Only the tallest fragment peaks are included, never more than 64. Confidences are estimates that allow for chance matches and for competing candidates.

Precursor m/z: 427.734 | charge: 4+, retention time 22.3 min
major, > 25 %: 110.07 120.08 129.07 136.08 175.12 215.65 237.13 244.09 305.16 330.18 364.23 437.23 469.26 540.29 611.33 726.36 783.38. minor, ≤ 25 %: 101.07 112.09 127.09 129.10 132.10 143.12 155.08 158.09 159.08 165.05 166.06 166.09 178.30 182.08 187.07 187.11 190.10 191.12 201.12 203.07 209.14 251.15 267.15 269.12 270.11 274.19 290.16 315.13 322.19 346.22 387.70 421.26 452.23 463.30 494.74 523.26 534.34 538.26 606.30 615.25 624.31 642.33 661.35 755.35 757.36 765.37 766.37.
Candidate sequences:
1. LLHVAVSDVDNDVRR | 0.99
Molecular formula: C72H122N24O24; Monoisotopic mass: 1706.9064 Da; Cleavages seen: 10 of 14; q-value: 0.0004; Protein match: 26S proteasome non-ATPase regulatory subunit 1 (O3P69_005258, A0AAW0U7H2); Neutral mass: 1706.907 Da
Fragment ions: 110.07 [imm(H)]; 112.09 [imm(R-NH3)]; 158.09 [y(1)-NH3]; 175.12 [y(1)]; 215.65 [y(3)^2]; 330.18 [y(5)^2]; 346.22 [b(3)-H2O]; 364.23 [b(3)]; 387.70 [y(6)^2]; 421.26 [internal-LHVA]; 437.23 [y(7)^2]; 463.30 [b(4)]; 494.74 [y(8)^2]; 534.34 [b(5)]; 538.26 [y(9)^2]; 642.33 [y(5)-NH3]; 757.36 [y(6)-NH3]

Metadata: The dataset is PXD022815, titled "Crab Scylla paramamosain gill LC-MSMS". The sample under study is from Scylla paramamosain. Protease used: trypsin. Acquired on Orbitrap Fusion Lumos with HCD.